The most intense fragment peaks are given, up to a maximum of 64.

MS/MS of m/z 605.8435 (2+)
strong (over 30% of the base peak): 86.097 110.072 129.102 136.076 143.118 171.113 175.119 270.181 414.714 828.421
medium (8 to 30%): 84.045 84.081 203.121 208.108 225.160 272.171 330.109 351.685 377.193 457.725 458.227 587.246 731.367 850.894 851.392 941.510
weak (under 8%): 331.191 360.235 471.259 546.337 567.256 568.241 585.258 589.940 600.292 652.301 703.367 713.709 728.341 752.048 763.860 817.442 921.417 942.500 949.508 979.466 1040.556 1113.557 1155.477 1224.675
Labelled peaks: 84.08 immonium K-NH3 | 86.10 immonium L/I | 129.10 y1-H2O | 143.12 a2 | 171.11 b2 | 270.18 b3 | 414.71 y9++ | 471.26 y10++ | 731.37 y8 | 828.42 y9 | 941.51 y10 | 949.51 b11-H2O
Best match: AVVLPGGNATSPK
Certainty: fairly confident
Other candidates: nothing close
Elemental formula: C53H91N15O17; Theoretical neutral mass: 1209.6717 Da; Mass error: +0.6 ppm; Matched intensity: 54%; Backbone bonds with an ion: 4 of 12; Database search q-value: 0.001; Protein: Zinc finger protein 687 (Znf687, Q9D2D7); Protein's organism: Mus musculus; Residues whose order the peaks leave open: A1-V2, G6-K13

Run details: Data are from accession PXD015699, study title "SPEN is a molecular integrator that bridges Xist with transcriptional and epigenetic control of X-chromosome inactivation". Source organism: Mus musculus. Conditions of this sample: material: nuclear extract; extract: GFP-trap immunoprecipitate. Enzyme used for proteolysis: trypsin. Mass spectrometer: Q Exactive HF-X. Fragmentation method: HCD.